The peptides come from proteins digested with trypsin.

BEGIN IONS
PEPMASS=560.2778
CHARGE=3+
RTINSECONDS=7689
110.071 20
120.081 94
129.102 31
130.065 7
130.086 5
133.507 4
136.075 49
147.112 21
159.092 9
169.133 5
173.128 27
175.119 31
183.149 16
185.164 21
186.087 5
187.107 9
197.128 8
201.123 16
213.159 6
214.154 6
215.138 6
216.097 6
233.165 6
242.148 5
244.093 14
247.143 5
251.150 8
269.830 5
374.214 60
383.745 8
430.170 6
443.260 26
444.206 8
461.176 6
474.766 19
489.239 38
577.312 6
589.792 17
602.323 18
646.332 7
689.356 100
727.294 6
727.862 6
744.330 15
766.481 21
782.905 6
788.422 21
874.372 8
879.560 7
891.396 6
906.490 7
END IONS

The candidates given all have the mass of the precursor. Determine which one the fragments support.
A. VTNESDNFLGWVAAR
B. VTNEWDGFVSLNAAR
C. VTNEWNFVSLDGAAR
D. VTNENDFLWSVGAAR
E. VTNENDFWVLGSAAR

Answer: C
Matched b and y ions by option: 3 for A, 3 for B, 10 for C, 4 for D and 3 for E.

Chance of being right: 0.99
Marked peaks:
689.356: y7
120.081: imm F
374.214: y4
489.239: y5
175.119: y1
173.128: a2
788.422: y8
602.323: y6
201.123: b2
744.330: b6
244.093: internal NE
187.107: internal VS
159.092: imm W
444.206: b4
874.372: b7-NH3
891.396: b7
216.097: internal TN
430.170: internal NEW
247.143: internal FV